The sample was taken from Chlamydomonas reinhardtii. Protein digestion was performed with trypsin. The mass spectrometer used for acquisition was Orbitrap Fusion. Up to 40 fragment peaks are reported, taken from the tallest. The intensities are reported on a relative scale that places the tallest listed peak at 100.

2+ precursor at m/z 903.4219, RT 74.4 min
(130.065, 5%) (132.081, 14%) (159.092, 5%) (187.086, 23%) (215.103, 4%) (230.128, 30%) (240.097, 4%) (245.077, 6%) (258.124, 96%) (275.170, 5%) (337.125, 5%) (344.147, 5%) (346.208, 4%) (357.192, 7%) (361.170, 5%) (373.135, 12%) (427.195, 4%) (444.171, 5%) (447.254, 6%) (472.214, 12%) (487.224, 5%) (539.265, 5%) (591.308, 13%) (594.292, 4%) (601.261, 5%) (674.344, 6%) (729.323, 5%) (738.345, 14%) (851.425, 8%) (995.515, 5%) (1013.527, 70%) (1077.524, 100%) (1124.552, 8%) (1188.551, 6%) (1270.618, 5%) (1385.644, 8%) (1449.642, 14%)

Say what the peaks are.
W immonium 159.092, internal-VD 215.103, a2 230.128, internal-DE 245.077, b2 258.124, y3 275.170, internal-VDE 344.147, y4 346.208, b3 357.192, internal-DEQ 373.135, y5 447.254, b4 472.214, internal-PELM[Oxidation] 487.224, y11^2 539.265, y7 591.308, y12-H2O^2 594.292, b5 601.261, y8-CH4SO 674.344, b6 729.323, y8 738.345, y9 851.425, y11-CH4SO 1013.527, y11 1077.524, y12-NH3 1188.551, y13-CH4SO 1270.618, y14-CH4SO 1385.644, y14 1449.642

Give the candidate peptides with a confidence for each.
AWVDEQPELM[Oxidation]GSTAGAK 99%

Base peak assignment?
The annotation at m/z 1077.524 is y11, which stands for the last 11 residues (PELMGSTAGAK), charge 1+.

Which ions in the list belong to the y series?
y3, y4, y5, y7, y8, y9, y11 and y14.